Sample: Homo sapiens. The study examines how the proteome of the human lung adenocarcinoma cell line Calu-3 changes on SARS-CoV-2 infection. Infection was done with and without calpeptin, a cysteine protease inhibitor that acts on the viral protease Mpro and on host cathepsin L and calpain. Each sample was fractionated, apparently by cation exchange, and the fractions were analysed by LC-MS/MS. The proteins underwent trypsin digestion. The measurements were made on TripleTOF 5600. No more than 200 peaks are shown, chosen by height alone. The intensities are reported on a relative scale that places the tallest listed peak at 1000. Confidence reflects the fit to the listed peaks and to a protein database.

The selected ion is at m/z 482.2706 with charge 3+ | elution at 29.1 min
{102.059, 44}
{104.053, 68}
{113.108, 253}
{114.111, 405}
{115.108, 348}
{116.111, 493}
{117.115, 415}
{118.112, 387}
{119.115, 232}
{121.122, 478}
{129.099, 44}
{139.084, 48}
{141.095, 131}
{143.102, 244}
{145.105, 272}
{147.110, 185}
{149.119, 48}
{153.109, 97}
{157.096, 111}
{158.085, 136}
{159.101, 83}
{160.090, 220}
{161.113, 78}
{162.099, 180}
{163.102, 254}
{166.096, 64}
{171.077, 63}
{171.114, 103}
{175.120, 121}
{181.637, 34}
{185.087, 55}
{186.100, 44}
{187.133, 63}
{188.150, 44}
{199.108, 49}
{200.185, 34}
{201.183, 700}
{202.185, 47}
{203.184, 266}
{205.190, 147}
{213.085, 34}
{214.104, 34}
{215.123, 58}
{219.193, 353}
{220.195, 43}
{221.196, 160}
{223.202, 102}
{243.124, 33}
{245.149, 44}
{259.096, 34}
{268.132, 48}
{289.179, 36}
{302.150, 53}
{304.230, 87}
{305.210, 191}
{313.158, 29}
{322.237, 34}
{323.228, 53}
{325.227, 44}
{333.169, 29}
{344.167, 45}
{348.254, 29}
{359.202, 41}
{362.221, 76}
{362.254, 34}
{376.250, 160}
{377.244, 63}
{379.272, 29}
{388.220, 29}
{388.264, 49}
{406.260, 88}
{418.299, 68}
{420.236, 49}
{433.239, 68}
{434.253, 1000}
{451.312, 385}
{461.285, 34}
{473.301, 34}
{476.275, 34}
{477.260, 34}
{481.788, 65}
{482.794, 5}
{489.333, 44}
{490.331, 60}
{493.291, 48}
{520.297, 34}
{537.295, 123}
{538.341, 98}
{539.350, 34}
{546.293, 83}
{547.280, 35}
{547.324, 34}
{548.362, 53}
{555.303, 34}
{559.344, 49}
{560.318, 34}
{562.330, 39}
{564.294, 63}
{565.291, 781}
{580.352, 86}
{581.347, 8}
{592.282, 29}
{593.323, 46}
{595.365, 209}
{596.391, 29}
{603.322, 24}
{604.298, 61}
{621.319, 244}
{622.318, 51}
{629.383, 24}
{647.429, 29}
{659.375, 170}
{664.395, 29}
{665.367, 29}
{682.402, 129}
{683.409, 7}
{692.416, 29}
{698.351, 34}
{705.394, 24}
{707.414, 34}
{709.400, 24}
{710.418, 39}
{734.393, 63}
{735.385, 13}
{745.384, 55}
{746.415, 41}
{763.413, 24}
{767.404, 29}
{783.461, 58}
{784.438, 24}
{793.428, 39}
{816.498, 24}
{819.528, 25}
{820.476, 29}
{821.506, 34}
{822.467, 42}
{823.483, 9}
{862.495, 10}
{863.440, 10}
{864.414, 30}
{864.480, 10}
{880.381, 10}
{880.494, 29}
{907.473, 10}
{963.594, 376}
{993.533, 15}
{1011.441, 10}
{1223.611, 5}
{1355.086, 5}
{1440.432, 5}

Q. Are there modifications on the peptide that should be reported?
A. Yes, record an iTRAQ 8-plex tag on the N-terminus and an iTRAQ 8-plex tag on K8.

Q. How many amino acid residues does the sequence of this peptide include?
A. A total of 8 residues.

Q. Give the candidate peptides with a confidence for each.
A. [iTRAQ8plex]-EMPTSGSK[iTRAQ8plex] [99%]

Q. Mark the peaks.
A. 451.312 (y1), 538.341 (y2), 595.365 (y3), 682.402 (y4), 783.461 (y5), 880.494 (y6), 434.253 (b1), 565.291 (b2), 289.179 (y3-H2O++), 664.395 (y4-H2O), 665.367 (y4-NH3), 862.495 (y6-H2O), 993.533 (y7-H2O), 547.280 (b2-H2O), 745.384 (b4-H2O), 406.260 (a1), 537.295 (a2), 104.053 (imm M), 305.210 (tag ion), 113.108 (reporter ion), 114.111 (reporter ion), 115.108 (reporter ion), 116.111 (reporter ion), 117.115 (reporter ion), 118.112 (reporter ion), 119.115 (reporter ion), 121.122 (reporter ion), 539.350 (y2 isotope), 683.409 (y4 isotope)

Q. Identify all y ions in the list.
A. y1, y2, y3, y4, y5 and y6.

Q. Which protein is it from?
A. Bifunctional glutamate/proline--tRNA ligase (EPRS1, P07814), residues 709 to 716.

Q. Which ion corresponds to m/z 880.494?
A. The annotation at m/z 880.494 is y6, which stands for the last 6 residues (PTSGSK), charge 1+.